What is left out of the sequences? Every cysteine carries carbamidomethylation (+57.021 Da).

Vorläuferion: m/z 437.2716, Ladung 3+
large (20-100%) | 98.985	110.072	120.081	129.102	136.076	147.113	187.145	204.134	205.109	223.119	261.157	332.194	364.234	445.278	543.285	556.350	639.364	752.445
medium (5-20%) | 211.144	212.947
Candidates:
1) LIHLFGAILAGGK: 99%
Molecular formula: C63H104N16O14
Precursor mass error: +0.9 ppm
Intensity explained: 65%
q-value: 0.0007
Order not shown by the fragments: L1-H3, L4-A7
Peak identities: imm(H) = 110.07, imm(F) = 120.08, y1-H2O = 129.10, y1 = 147.11, y2 = 204.13, y3 = 261.16, y4 = 332.19, b3 = 364.23, y5 = 445.28, b7 = 752.45

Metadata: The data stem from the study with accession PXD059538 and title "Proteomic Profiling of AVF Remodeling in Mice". Organism(s): Mus musculus. Sample conditions: material: inferior vena cava tissue; time: postoperative day 7. Peptides were generated by digestion with trypsin. Acquisition was done on Q Exactive HF.